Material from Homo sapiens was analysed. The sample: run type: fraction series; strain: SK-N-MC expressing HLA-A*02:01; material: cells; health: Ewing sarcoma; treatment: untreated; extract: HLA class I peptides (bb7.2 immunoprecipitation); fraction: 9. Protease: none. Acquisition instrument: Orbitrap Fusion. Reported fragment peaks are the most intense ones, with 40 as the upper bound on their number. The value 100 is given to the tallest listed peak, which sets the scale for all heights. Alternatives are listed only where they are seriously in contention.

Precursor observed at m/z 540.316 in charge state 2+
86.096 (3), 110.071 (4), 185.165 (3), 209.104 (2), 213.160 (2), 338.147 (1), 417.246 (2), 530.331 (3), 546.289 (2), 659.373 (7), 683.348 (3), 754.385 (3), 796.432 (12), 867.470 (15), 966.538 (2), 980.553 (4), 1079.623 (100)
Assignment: VLAHLERLE
P(correct): 0.55
Alternative assignments: VLAHEIERL, 0.30
Another sequence also explains some of the peaks.
Peak annotations (top candidate): 417.246 -> y3; 546.289 -> y4; 659.373 -> y5; 796.432 -> y6; 867.470 -> y7; 980.553 -> y8; 213.160 -> b2; 185.165 -> a2; 1079.623 -> parent; 86.096 -> Imm-L/I; 110.071 -> Imm-H